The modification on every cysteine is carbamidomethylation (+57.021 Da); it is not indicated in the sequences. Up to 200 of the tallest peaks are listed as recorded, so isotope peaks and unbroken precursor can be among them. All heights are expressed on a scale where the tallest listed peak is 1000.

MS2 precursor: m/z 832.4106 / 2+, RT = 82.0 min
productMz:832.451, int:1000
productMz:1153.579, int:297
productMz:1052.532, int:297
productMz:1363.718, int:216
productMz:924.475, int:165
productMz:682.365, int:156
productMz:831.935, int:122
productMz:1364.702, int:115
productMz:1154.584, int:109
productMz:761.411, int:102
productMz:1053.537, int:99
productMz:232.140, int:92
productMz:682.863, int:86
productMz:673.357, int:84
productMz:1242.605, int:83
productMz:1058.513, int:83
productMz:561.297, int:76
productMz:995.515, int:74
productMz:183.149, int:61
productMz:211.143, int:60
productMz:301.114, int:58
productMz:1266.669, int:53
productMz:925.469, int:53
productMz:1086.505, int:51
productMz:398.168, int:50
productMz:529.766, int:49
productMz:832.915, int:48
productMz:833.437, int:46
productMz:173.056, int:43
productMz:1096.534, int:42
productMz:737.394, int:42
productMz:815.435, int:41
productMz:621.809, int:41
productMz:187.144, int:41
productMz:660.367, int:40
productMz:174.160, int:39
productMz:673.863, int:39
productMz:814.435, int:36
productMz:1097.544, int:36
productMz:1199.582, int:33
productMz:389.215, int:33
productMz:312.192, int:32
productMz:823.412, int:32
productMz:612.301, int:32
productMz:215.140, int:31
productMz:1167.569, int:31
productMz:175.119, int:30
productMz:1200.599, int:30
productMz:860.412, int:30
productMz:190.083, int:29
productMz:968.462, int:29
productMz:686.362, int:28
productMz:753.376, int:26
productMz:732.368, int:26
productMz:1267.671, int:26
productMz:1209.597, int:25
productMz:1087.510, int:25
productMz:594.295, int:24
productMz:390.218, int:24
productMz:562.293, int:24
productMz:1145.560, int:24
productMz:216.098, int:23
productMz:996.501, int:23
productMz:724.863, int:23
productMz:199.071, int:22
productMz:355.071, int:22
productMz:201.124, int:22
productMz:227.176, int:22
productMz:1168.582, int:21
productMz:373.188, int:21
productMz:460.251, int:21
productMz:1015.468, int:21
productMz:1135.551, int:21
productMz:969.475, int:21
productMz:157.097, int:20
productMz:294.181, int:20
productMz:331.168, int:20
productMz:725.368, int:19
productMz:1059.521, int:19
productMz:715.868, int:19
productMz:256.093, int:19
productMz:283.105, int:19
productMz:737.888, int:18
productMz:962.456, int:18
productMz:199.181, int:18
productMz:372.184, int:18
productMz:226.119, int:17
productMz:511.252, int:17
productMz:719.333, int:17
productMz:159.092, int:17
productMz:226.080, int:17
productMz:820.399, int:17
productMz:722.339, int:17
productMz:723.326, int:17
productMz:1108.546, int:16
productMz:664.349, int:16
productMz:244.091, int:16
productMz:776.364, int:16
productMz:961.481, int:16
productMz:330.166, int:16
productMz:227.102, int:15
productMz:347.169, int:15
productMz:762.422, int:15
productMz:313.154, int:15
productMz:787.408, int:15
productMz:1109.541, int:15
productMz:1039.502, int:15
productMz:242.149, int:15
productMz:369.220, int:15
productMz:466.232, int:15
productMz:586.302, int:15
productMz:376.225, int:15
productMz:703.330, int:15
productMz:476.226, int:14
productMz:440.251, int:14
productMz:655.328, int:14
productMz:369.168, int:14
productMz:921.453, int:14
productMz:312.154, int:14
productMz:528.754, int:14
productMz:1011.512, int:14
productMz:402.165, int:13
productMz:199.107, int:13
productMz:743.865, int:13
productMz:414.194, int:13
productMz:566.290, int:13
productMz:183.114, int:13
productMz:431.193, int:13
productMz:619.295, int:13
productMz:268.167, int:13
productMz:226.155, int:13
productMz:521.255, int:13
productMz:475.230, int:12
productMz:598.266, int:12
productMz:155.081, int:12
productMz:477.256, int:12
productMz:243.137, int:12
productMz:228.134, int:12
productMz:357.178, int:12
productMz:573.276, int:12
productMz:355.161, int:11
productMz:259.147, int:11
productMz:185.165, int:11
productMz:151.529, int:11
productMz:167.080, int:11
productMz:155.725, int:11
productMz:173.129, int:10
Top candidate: GDQPLTGAYTVTLDGR
ID confidence: almost certain, 99%
Next best: -
Modifications: none; Precursor error: -8.8 ppm; Order not fixed by the main ion series: G1-D2
Peak annotations: 1153.579 [y11] | 1052.532 [y10] | 1363.718 [y13] | 924.475 [y8] | 682.365 [y13++] | 1154.584 [y11 13C] | 761.411 [y7] | 1053.537 [y10 13C] | 232.140 [y2] | 682.863 [y13++ 13C] | 673.357 [y13-H2O++] | 561.297 [y5] | 995.515 [y9] | 183.149 [internal PL-CO] | 211.143 [internal PL] | 301.114 [b3] | 1266.669 [y12] | 1086.505 [b11-NH3] | 398.168 [b4] | 173.056 [b2] | 737.394 [y14-H2O++] | 187.144 [internal LT-CO] | 660.367 [y6] | 673.863 [y13-H2O++ 13C] | 312.192 [internal PLT] | 823.412 [precursor-H2O++] | 612.301 [b6] | 215.140 [internal LT] | 175.119 [y1] | 1267.671 [y12 13C] | 1087.510 [b11-NH3 13C] | 594.295 [b6-H2O] | 216.098 [internal DQ-CO] | 201.124 [internal TV] | 460.251 [y4] | 294.181 [internal PLT-H2O] | 283.105 [b3-H2O] | 226.119 [internal QP] | 511.252 [b5] | 722.339 [b8-H2O] | 723.326 [b8-NH3] | 244.091 [internal DQ] | 330.166 [internal TLD] | 347.169 [y3] | 762.422 [y7 13C] | 440.251 [internal QPLT] | 312.154 [internal TLD-H2O] | 183.114 [internal TV-H2O] | 173.129 [internal TV-CO]

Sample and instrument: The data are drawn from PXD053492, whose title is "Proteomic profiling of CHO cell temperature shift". Sampled organism(s): Cricetulus griseus. The sample: strain: CHO-K1 (monoclonal antibody producing); material: cells; medium: SFM-II; treatment: temperature shift to 31 °C. The protease here was trypsin. Measured on Orbitrap Eclipse (HCD).